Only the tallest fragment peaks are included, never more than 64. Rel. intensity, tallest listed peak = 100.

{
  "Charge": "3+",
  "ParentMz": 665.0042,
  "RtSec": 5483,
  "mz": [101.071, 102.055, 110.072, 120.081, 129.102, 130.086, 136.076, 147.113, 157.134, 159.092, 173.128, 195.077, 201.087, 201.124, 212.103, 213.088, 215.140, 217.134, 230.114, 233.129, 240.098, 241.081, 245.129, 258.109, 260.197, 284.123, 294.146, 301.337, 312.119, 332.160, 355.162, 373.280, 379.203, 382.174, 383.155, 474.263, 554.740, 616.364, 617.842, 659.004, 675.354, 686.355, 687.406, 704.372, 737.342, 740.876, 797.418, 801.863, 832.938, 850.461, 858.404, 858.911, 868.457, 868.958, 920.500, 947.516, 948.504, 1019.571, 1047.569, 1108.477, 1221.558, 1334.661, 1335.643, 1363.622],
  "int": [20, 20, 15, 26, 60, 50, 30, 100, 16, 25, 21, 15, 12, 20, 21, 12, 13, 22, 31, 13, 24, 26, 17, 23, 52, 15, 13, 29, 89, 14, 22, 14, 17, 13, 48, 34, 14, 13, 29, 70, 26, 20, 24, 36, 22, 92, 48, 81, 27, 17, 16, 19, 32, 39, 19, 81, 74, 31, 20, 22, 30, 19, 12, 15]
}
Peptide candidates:
1. QEAAIMDYNRDIAEIIK (very strong)
Modified residues: none
Matched intensity: 58%
Source protein: Laminin subunit gamma-1 (Lamc1, P02468)
Protein's organism: Mus musculus
Observed mass: 1991.991 Da
Order not shown by the fragments: Q1-E2, Y8-E14
Fragment annotation: a1 = 101.071, immonium E = 102.055, y1-H2O = 129.102, y1-NH3 = 130.086, immonium Y = 136.076, y1 = 147.113, internal EA = 201.087, a2 = 230.114, b2-H2O = 240.098, b2-NH3 = 241.081, internal IM = 245.129, b2 = 258.109, y2 = 260.197, b3-NH3 = 312.119, y3 = 373.280, b4-H2O = 382.174, b4-NH3 = 383.155, y10++ = 617.842, parent-H2O+++ = 659.004, y11++ = 675.354, b13-H2O++ = 737.342, y12++ = 740.876, y13++ = 797.418, b14-H2O++ = 801.863, y14++ = 832.938, b15-H2O++ = 858.404, b15-H2O++ isotope = 858.911, y15++ = 868.457, y15++ isotope = 868.958

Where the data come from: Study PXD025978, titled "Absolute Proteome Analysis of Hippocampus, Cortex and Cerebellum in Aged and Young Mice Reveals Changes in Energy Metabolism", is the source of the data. Biological source: Mus musculus. Conditions of this sample: strain: C57BL/10J; extract: SDS lysate, MED FASP LysC and trypsin digest. The protease used was trypsin. How were the spectra acquired? On Q Exactive HF, using HCD.